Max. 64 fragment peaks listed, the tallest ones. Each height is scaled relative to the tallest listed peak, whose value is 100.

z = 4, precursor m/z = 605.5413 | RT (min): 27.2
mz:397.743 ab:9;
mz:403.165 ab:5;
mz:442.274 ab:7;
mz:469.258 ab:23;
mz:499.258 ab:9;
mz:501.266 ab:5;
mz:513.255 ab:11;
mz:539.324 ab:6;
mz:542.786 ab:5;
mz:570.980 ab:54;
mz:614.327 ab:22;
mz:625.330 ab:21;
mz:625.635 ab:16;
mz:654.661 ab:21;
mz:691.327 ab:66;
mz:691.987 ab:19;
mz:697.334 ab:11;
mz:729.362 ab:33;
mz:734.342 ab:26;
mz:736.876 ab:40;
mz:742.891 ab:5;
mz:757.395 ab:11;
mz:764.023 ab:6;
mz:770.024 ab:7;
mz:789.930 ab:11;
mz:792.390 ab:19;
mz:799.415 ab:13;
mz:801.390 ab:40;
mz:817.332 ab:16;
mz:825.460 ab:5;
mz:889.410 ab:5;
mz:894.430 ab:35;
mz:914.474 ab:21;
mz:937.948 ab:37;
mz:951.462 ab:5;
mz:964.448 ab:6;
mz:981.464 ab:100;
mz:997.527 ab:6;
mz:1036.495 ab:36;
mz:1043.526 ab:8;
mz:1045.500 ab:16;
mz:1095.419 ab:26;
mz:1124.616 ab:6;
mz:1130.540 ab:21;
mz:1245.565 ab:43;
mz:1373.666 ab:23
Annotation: 513.26 -> y8-H2O++, 614.33 -> y4, 625.64 -> y15+++, 697.33 -> y17+++, 729.36 -> y5, 736.88 -> y12++, 792.39 -> y13-H2O++, 801.39 -> y13++, 894.43 -> y14++, 914.47 -> y7, 937.95 -> y15++, 981.46 -> y16++, 1036.50 -> y17-H2O++, 1043.53 -> y8, 1045.50 -> y17++, 1130.54 -> y9, 1245.57 -> y10, 1373.67 -> y11
Best hit: LSEQSSWEVKDSEGKDYLYR
Match confidence: near certain
Elemental formula: C106H159N27O38 | Calculated mass: 2418.1339 Da | Explained intensity: 57% | Backbone bonds with an ion: 13 of 19 | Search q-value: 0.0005 | Neutral mass: 2418.136 Da

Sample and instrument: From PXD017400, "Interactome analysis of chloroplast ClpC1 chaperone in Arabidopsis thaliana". Source organism: Arabidopsis thaliana. Recorded for this sample: material: rosette leaf, StrepTactin affinity eluate. Proteolysis was carried out with trypsin. Run on Q Exactive.